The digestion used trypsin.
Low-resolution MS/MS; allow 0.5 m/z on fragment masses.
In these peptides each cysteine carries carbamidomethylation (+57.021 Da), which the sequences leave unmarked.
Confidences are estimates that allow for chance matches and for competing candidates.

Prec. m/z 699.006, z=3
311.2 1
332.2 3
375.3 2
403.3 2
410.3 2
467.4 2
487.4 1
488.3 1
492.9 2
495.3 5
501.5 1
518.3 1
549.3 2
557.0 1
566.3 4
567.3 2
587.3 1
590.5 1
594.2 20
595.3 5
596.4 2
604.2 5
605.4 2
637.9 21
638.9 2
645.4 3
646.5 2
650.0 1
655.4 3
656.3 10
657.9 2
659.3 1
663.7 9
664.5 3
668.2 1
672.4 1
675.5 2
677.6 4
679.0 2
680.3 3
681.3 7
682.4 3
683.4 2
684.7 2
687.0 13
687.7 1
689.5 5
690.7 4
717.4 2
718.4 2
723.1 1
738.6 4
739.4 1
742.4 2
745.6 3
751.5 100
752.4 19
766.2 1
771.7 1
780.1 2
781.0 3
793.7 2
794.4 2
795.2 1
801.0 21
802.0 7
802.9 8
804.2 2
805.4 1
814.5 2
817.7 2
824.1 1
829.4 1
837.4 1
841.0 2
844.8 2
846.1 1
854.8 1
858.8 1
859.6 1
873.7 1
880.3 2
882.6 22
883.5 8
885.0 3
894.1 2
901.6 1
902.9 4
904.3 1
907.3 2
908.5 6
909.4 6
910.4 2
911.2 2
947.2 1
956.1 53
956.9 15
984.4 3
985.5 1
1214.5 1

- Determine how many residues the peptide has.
  Its length is 17 residues.

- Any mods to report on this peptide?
  None.

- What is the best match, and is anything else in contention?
  ALFYVPEYKPTMFDMSR (98%)

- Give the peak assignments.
  y(12)^2+	751.5
y(15)^2+	956.1
y(14)^2+	882.6
y(13)^2+	801.0
y(15)^3+	637.9
b(5)	594.2
b(4)	495.3
b(5) M+1	595.3
y(8)	984.4
b(3)	332.2
b(13)^2+	794.4
y(8) M+1	985.5

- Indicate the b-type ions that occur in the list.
  b3, b4, b5 and b13.

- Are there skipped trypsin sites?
  None present.

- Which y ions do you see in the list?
  y8, y12, y13, y14 and y15.